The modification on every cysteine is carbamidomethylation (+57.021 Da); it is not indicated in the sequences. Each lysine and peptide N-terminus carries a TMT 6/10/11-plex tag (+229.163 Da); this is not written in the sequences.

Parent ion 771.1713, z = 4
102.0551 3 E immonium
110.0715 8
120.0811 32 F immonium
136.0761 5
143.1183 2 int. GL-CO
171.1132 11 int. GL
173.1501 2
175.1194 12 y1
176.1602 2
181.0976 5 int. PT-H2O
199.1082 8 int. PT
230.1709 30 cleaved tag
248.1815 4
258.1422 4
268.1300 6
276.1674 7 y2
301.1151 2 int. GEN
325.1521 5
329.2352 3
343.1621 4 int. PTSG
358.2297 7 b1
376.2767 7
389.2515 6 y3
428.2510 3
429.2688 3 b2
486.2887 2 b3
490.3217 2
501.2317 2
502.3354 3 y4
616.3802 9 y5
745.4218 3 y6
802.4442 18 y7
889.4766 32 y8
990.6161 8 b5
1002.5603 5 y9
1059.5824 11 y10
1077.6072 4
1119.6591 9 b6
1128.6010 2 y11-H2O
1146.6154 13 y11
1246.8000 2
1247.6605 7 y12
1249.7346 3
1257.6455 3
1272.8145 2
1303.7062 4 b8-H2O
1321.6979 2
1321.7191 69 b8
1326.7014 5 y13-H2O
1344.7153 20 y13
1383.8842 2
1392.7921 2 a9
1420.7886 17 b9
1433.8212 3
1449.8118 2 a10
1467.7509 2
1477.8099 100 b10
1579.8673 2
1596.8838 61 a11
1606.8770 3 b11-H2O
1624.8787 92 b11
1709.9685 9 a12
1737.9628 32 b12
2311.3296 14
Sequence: QAGFKESDVGFIPTSGLSGENLITR
Est. probability: 0.99
Modified residues: only the fixed ones | Matched intensity: 88% | Bond coverage: 22 of 24 | Protein match: HBS1-like protein (HBS1L, Q9Y450) | Protein positions: 431-455 | Precursor neutral mass: 3080.656 Da

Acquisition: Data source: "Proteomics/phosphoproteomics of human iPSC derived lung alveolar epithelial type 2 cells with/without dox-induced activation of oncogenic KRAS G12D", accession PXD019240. Organism: Homo sapiens. Conditions of this sample: strain: iPSC line with NKX2-1 GFP and SFTPC tdTomato reporters; material: iPSC-derived alveolar epithelial type 2 cells; genotype: doxycycline-inducible KRAS G12D in AAVS1; extract: whole proteome; tmt mix: doxycycline vs vehicle. Proteolysis: trypsin. These spectra were measured on Q Exactive HF-X. The software merged each recognised isotope cluster into one peak at charge 1.